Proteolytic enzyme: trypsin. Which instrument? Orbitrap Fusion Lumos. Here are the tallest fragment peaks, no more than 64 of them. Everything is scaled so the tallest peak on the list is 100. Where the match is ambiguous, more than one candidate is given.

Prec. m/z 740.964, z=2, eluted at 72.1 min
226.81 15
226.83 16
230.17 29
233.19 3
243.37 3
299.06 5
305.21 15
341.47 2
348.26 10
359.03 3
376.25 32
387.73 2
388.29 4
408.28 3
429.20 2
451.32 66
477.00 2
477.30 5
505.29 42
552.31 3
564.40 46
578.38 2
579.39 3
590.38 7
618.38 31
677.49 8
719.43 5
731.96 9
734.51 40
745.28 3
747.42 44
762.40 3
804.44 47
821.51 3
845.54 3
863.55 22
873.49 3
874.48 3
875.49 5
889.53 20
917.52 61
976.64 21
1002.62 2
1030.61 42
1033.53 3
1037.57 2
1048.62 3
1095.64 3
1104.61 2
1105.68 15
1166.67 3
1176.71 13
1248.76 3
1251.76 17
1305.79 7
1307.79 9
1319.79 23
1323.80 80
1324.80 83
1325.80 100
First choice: (+304.21)-AELEGIIK(+304.21) - high
Share of listed intensity explained: 56%
Bond coverage: 7 of 7
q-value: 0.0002
Neutral mass: 1479.913 Da
Order not shown by the fragments: none
Fragment ions: 305.21 whole tag, 348.26 a1+, 376.25 b1+, 429.20 internal ELEG, 451.32 y1+, 477.30 a2+, 505.29 b2+, 564.40 y2+, 590.38 a3+, 618.38 b3+, 677.49 y3+, 719.43 a4+, 731.96 p-H2O++, 734.51 y4+, 747.42 b4+, 804.44 b5+, 845.54 y5-H2O+, 863.55 y5+, 889.53 a6+, 917.52 b6+, 976.64 y6+, 1002.62 a7+, 1030.61 b7+, 1105.68 y7+